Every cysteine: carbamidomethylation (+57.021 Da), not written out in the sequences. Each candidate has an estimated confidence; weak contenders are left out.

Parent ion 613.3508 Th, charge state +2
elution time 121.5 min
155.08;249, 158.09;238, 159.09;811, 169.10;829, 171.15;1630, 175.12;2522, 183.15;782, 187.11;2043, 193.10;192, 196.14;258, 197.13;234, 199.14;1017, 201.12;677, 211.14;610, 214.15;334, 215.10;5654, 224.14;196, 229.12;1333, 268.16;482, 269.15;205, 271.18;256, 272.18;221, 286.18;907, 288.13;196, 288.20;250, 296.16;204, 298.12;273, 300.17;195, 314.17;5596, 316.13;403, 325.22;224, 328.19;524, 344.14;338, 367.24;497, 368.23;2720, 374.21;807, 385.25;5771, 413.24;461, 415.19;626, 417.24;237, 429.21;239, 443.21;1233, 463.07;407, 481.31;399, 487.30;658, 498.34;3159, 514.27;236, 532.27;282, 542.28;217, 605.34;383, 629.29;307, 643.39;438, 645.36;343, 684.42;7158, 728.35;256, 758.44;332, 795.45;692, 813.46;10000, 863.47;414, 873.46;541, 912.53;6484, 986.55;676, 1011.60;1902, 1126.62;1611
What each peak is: y1 +R 175.12, y2 +I 288.20, y3 +P 385.25, y4 +L 498.34, y5 +W 684.42, y6 +E 813.46, y7 +V 912.53, y8 +V 1011.60, y9 +D 1126.62, b2 +VD 215.10, b3 +V 314.17, b4 +V 413.24, b5 +E 542.28, b6 +W 728.35, y1-NH3 158.09, y2-NH3 271.18, y3-NH3 368.23, y4-NH3 481.31, y6-H2O 795.45, b3-H2O 296.16, a2 187.11, a3 286.18, VV-CO internal 171.15, LP-CO internal 183.15, VV internal 199.14, VE-CO internal 201.12, LP internal 211.14, VE internal 229.12, WL-CO internal 272.18, EW-CO internal 288.13, WL internal 300.17, EW internal 316.13, VVE internal 328.19, VEW internal 415.19, EWL internal 429.21, DVVE internal 443.21, imm W 159.09
Ranked matches:
1. VDVVEWLPIR, firm
Calculated mass: 1224.6867 Da
Precursor mass error: +0.3 ppm
Explained intensity: 87%
Bonds covered: 9 of 9
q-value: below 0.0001
Protein match: Oligopeptide ABC transporter, periplasmic oligopeptide-binding protein (SPO1210, Q5LU48)
Order taken from the database: none

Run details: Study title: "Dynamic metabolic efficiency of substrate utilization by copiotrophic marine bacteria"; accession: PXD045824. Organisms in this study: Alteromonas macleodii and Ruegeria pomeroyi DSS-3. Protease: trypsin. The experiment used Orbitrap Fusion as its mass spectrometer.